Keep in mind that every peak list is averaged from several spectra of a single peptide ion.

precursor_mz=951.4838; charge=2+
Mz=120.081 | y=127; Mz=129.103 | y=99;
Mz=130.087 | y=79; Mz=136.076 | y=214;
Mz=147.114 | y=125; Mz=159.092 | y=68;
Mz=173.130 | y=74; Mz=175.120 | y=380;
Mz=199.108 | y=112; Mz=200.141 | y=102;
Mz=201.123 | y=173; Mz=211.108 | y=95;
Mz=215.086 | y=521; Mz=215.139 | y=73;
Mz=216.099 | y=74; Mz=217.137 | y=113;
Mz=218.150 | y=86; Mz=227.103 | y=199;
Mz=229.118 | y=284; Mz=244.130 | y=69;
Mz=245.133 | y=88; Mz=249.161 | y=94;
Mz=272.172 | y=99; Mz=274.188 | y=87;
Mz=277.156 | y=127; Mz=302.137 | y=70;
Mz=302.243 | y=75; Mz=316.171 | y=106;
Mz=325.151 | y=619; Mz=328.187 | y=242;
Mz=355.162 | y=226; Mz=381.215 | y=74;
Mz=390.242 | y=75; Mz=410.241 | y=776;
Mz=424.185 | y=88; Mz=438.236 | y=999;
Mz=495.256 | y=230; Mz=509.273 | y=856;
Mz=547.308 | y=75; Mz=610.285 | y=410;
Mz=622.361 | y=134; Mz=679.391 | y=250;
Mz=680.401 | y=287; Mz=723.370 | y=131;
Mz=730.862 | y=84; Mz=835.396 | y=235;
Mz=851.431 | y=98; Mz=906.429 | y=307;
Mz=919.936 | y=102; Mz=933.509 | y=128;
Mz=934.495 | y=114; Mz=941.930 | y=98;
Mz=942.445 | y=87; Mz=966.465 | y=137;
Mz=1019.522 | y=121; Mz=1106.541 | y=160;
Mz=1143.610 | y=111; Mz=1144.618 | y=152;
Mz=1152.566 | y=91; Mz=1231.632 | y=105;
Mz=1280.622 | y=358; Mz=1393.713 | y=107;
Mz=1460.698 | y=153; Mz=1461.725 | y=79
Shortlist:
* Q[-17.0265]VNIAIGASVDQIN[+0.9840]NYAK, probability 95%
Share of listed intensity explained: 55%
Protein match: Flagellar hook-associated protein 1 (flgK, P33235)
Location: 157-174
Residues the ladder does not order: Q1-V2, S9-V10
Matched peaks:
129.103 y1-H2O
130.087 y1-NH3
136.076 Y immonium
147.114 y1
200.141 y2-H2O
201.123 y2-NH3
211.108 b2
216.099 internal GAS
218.150 y2
229.118 internal IN[+0.9840]
302.137 internal SVD
325.151 b3
381.215 y3
410.241 a4
438.236 b4
495.256 y4
509.273 b5
610.285 y5
622.361 b6
679.391 b7
723.370 y6
851.431 y7
966.465 y8
1152.566 y10
1280.622 y12
1393.713 y13

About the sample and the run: Source organism: Escherichia coli. The fragments were produced by HCD.